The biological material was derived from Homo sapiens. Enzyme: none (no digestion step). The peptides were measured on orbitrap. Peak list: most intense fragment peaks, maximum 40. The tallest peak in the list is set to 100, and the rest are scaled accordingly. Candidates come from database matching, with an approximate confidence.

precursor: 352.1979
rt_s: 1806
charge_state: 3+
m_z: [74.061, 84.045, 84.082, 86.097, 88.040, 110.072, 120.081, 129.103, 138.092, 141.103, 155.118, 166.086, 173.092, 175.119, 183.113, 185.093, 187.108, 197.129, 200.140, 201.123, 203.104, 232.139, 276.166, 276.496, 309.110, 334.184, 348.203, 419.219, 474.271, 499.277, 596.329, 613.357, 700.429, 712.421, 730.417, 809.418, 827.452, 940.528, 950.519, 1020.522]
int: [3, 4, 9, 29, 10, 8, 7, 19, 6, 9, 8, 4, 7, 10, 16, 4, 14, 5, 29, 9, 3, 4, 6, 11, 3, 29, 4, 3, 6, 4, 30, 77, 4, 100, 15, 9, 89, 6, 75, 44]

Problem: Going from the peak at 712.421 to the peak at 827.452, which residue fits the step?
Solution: Spacing 115.031 -> aspartate (D), residue mass 115.027.

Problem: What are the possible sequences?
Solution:
1. NIDVPNRAR, very high, 99%

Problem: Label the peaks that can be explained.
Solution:
- 175.12: y1
- 613.36: y5
- 712.42: y6
- 827.45: y7
- 940.53: y8
- 809.42: b7
- 499.28: y4-NH3
- 596.33: y5-NH3
- 348.20: y6-NH3^2
- 200.14: a2
- 197.13: internal VP
- 86.10: imm(L/I)
- 88.04: imm(D)

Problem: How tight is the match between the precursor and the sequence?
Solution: theoretical_mz=352.1966; error=+3.7 ppm.